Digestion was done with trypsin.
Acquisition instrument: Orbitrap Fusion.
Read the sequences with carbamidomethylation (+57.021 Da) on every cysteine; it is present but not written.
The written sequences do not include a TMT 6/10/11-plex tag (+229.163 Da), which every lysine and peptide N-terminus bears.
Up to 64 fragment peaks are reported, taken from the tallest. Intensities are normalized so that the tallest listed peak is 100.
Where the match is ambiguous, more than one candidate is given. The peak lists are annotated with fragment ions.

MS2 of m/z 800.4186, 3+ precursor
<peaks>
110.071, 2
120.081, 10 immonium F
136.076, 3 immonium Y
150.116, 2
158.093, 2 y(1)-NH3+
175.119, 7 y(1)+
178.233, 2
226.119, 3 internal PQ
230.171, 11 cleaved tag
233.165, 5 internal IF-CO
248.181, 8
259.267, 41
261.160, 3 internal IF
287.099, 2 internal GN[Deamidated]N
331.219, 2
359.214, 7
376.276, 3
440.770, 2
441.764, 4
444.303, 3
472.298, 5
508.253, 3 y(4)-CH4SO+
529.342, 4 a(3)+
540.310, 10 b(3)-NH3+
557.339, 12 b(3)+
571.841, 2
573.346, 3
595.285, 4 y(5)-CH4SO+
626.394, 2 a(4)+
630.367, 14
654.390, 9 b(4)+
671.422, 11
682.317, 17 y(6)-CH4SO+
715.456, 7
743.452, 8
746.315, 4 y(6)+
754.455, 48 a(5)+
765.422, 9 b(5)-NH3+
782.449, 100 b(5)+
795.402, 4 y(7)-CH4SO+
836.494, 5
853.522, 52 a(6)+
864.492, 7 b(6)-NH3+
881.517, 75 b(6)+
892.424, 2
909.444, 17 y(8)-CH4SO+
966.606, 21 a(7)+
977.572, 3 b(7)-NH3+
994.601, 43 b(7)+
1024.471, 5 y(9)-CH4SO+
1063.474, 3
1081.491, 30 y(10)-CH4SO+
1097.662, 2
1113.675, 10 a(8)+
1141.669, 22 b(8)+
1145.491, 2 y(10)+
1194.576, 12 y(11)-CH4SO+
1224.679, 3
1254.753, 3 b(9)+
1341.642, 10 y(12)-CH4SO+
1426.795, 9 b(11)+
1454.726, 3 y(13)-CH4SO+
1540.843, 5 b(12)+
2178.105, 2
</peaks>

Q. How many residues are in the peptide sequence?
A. 19 residues long.

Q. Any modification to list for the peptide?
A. Yes. On the peptide: deamidation on N11 and oxidation on M18.

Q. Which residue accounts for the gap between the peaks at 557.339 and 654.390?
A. A residue mass of 97.053, that of proline (P), matches the observed gap of 97.051.

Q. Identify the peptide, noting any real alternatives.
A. RGNPQVIFIGN[Deamidated]NISSSYM[Oxidation]R 0.85 or RGNPQVIFIGNN[Deamidated]ISSSYM[Oxidation]R 0.10